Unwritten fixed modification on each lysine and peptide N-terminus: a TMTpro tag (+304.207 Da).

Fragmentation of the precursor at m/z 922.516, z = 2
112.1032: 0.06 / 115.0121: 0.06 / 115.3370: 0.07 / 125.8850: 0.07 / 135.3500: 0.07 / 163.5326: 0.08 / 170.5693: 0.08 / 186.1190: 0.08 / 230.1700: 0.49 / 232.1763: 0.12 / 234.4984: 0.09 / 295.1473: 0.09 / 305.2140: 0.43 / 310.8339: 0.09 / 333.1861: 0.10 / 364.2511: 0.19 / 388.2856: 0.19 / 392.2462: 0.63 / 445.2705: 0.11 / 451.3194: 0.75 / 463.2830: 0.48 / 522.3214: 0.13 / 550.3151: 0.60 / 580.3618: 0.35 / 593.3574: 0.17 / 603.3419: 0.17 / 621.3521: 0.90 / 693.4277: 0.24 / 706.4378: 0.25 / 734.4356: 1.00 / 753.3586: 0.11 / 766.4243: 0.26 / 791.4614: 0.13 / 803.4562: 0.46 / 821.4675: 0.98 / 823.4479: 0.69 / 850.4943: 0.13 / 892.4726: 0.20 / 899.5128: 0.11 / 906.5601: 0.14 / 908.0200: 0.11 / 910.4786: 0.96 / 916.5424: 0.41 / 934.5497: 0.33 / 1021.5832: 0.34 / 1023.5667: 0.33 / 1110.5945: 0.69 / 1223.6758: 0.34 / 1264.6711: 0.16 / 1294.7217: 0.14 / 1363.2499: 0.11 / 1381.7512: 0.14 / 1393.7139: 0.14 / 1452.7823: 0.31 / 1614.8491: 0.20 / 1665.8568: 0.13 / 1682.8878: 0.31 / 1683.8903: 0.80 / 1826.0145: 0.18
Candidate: SASALSISGGEEK
Estimated probability: 99%
PTMs: only the fixed ones
Calculated monoisotopic mass: 1843.0184 Da
Matched intensity: 75%
Bonds covered: 11 of 12
Neutral mass: 1843.017 Da
Residues whose order the peaks leave open: G10-E11
Annotation: cleaved tag = 305.2140; a(1) = 364.2511; b(1) = 392.2462; b(2)-H2O = 445.2705; y(1) = 451.3194; b(2) = 463.2830; a(3) = 522.3214; b(3) = 550.3151; y(2) = 580.3618; a(4) = 593.3574; b(4)-H2O = 603.3419; b(4) = 621.3521; a(5) = 706.4378; b(5) = 734.4356; y(4) = 766.4243; b(6)-H2O = 803.4562; b(6) = 821.4675; y(5) = 823.4479; y(6)-H2O = 892.4726; a(7) = 906.5601; y(6) = 910.4786; b(7)-H2O = 916.5424; b(7) = 934.5497; b(8) = 1021.5832; y(7) = 1023.5667; y(8) = 1110.5945; y(9) = 1223.6758; b(11) = 1264.6711; y(10) = 1294.7217; y(11) = 1381.7512; b(12) = 1393.7139; y(12) = 1452.7823

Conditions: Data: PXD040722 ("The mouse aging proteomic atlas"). In terms of species, the sample is from Mus musculus. Recorded for this sample: strain: C57BL/6J; genotype: wild type; mixed in run: ages 6, 15, 24 and 30 months. Protein digestion was performed with trypsin. Instrument used: Orbitrap Fusion Lumos.